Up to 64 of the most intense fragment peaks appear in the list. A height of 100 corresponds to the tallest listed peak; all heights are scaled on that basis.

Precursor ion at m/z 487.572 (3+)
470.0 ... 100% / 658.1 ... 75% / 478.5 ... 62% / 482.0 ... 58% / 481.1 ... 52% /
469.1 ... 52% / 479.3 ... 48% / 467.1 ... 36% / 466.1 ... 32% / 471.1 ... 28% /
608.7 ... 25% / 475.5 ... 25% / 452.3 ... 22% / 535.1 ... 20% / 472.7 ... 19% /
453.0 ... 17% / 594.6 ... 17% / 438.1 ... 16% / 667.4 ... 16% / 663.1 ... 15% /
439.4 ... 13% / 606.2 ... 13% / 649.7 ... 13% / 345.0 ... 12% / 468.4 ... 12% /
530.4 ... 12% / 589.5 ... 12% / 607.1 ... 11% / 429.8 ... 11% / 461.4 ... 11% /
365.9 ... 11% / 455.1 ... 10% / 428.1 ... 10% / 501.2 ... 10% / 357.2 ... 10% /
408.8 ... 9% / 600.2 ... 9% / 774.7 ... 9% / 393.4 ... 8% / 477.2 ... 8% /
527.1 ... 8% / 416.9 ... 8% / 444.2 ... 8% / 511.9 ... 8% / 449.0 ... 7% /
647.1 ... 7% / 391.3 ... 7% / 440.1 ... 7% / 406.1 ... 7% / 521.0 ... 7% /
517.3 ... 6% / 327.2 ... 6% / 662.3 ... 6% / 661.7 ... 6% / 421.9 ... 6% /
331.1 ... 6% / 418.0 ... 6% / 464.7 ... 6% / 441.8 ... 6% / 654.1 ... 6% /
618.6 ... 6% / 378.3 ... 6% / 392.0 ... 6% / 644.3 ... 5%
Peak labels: {"393.4": "y3", "530.4": "y4", "444.2": "y7 2+", "472.7": "y8 2+", "662.3": "y11 2+", "517.3": "b4", "408.8": "b7 2+", "466.1": "b8 2+", "658.1": "b11 2+"}
Possible sequences:
* HLEHGNQDHFVK (confidence 0.99)
Mods: none | Elemental formula: C64H93N21O19 | Precursor neutral mass: 1459.694 Da

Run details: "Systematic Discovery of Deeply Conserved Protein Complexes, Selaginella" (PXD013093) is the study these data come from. The biological source of the sample is Selaginella moellendorffii. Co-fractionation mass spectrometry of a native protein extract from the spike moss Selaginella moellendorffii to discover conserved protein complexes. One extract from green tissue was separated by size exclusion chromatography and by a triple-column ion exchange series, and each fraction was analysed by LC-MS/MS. Protease for the digest: trypsin. MS used: Orbitrap Fusion Lumos. Fragment masses are of low resolution, good to about 0.5 m/z.